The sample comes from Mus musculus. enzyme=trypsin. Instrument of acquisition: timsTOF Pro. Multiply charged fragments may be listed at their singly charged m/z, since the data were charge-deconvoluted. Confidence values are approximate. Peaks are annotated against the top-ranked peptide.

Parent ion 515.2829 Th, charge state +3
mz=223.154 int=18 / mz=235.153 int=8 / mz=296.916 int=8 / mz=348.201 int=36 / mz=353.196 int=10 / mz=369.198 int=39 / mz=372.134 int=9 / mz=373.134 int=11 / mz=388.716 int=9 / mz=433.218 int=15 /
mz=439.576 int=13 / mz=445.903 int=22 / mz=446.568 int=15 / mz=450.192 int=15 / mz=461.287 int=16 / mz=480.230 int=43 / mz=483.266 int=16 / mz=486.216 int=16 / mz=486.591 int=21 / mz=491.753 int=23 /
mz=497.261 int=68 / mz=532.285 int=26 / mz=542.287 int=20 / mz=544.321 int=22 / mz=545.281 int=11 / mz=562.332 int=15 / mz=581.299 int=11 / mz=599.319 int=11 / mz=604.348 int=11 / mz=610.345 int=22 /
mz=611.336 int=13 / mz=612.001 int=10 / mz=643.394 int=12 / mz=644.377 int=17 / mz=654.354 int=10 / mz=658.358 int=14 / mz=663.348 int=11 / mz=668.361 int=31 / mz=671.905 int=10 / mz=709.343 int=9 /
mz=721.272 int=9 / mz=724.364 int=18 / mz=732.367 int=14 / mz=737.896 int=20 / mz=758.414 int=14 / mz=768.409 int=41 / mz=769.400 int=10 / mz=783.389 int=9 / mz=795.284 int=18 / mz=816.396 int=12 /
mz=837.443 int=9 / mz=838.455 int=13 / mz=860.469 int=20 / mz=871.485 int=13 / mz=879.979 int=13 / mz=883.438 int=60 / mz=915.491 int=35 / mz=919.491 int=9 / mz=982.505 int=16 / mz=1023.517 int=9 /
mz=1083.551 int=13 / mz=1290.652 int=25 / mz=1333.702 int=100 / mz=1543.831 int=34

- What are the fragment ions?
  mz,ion
369.20,y3+ +HGR
497.26,y4+ +Q
610.35,y5+ +L
768.41,y7+ +TG
883.44,y8+ +D
982.51,y9+ +V
491.75,y9++
1083.55,y10+ +T
542.29,y10++
1333.70,y12+ +HL
348.20,b3+ +PIH
461.29,b4+ +L
562.33,b5+ +T
388.72,b7++ +VD
480.23,y4-NH3+
433.22,y8-H2O++
658.36,y12-H2O++
544.32,b5-H2O+
643.39,b6-H2O+
758.41,b7-H2O+
1543.83,prec+

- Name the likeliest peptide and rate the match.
  PIHLTVDTGLQHGR
Confidence in the match: 0.99

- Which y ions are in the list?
  y3, y4, y5, y7, y8, y9, y10 and y12.

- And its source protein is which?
  Eukaryotic translation initiation factor 3 subunit F (Eif3f, Q9DCH4), residues 201 to 214.